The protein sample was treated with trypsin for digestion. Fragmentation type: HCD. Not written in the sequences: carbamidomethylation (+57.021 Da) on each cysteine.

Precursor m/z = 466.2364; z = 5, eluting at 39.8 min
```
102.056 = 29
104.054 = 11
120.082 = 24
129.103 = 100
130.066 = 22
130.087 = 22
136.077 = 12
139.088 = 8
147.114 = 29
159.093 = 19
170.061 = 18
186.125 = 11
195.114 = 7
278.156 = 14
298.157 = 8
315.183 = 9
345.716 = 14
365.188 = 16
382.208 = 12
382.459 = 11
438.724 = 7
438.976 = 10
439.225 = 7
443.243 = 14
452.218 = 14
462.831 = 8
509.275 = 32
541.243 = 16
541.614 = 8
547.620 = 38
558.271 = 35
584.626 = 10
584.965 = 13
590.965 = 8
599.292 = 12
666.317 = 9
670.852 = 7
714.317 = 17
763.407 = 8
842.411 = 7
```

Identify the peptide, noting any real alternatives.
KWQDEDGKKQLEKDFSSMK - 99%

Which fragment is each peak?
147.114 is y1; 278.156 is y2; 365.188 is y3; 452.218 is y4; 599.292 is y5; 714.317 is y6; 842.411 is y7; 670.852 is y11^2+; 763.407 is y13^2+; 509.275 is y13^3+; 547.620 is y14^3+; 315.183 is b2; 443.243 is b3; 558.271 is b4; 129.103 is y1-H2O; 130.087 is y1-NH3; 298.157 is b2-NH3; 541.243 is b4-NH3; 462.831 is prec-NH3^5+; 186.125 is int. GK; 102.056 is Imm-E; 104.054 is Imm-M; 120.082 is Imm-F; 159.093 is Imm-W

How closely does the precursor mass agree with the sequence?
Against the calculated m/z of 466.2325, the error is +8.3 ppm.